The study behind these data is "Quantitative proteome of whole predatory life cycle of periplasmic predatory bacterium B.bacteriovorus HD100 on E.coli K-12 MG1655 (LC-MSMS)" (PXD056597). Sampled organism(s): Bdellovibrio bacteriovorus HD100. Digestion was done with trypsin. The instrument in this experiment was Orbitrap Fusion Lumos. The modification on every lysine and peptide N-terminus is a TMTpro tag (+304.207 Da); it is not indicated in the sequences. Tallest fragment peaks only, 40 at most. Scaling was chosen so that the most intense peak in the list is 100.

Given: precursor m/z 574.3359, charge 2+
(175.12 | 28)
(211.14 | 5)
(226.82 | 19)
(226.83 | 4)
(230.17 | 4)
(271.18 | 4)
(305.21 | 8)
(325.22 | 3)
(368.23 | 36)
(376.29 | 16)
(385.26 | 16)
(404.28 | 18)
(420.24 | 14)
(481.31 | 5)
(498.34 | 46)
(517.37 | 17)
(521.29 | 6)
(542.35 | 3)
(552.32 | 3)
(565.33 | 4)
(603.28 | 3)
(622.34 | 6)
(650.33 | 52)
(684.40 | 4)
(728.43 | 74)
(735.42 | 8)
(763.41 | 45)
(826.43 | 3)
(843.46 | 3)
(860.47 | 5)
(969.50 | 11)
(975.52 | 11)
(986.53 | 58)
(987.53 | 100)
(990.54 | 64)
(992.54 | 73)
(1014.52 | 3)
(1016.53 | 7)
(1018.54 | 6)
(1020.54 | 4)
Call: DTELPIR
Match confidence: 99%
Mods: only the fixed ones; Formula: C44[13C]7H87N11[15N]2O16; Theoretical neutral mass: 1146.6569 Da; Mass error: +0.3 ppm; Bond coverage: 6 of 6; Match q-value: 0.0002; Protein's organism: Bdellovibrio bacteriovorus; Order taken from the database: none
Peak assignments:
(175.12 | 28) <y1>
(211.14 | 5) <internal LP>
(226.82 | 19) <n/a>
(226.83 | 4) <n/a>
(230.17 | 4) <n/a>
(271.18 | 4) <y2-NH3>
(305.21 | 8) <intact tag>
(325.22 | 3) <n/a>
(368.23 | 36) <y3-NH3>
(376.29 | 16) <n/a>
(385.26 | 16) <y3>
(404.28 | 18) <n/a>
(420.24 | 14) <b1>
(481.31 | 5) <y4-NH3>
(498.34 | 46) <y4>
(517.37 | 17) <n/a>
(521.29 | 6) <b2>
(542.35 | 3) <n/a>
(552.32 | 3) <n/a>
(565.33 | 4) <p-H2O^2>
(603.28 | 3) <n/a>
(622.34 | 6) <a3>
(650.33 | 52) <b3>
(684.40 | 4) <n/a>
(728.43 | 74) <y6>
(735.42 | 8) <a4>
(763.41 | 45) <b4>
(826.43 | 3) <n/a>
(843.46 | 3) <n/a>
(860.47 | 5) <b5>
(969.50 | 11) <n/a>
(975.52 | 11) <n/a>
(986.53 | 58) <n/a>
(987.53 | 100) <n/a>
(990.54 | 64) <n/a>
(992.54 | 73) <n/a>
(1014.52 | 3) <n/a>
(1016.53 | 7) <n/a>
(1018.54 | 6) <n/a>
(1020.54 | 4) <n/a>